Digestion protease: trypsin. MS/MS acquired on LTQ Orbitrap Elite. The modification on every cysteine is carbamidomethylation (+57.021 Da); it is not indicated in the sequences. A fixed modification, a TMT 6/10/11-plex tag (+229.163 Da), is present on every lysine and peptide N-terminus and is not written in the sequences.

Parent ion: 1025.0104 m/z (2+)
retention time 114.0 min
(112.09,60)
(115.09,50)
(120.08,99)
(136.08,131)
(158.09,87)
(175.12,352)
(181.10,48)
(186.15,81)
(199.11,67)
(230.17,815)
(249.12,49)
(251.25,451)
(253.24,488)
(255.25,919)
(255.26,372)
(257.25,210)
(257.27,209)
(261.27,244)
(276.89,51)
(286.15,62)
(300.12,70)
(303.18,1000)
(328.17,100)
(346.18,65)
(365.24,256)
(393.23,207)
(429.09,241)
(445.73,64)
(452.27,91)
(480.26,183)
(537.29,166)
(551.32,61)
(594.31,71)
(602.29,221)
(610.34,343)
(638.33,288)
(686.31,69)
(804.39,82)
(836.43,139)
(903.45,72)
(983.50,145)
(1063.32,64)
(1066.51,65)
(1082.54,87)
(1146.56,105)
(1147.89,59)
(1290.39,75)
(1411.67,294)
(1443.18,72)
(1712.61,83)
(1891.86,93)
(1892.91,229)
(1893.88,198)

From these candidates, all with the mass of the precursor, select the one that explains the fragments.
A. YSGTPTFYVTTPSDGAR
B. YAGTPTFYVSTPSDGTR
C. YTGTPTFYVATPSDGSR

(A)

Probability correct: 0.99
Fragment assignments: imm R-NH3 (112.09) | imm F (120.08) | imm Y (136.08) | y1-NH3 (158.09) | y1 (175.12) | TP-H2O internal (181.10) | TP internal (199.11) | whole tag (230.17) | TF internal (249.12) | y3-NH3 (286.15) | PSD internal (300.12) | y3 (303.18) | PTF-H2O internal (328.17) | PTF internal (346.18) | a1 (365.24) | b1 (393.23) | a2 (452.27) | b2 (480.26) | b3 (537.29) | y6 (602.29) | a4 (610.34) | b4 (638.33) | y7-NH3 (686.31) | y8 (804.39) | b6 (836.43) | y9 (903.45) | b7 (983.50) | y10 (1066.51) | b8 (1146.56) | y13 (1411.67)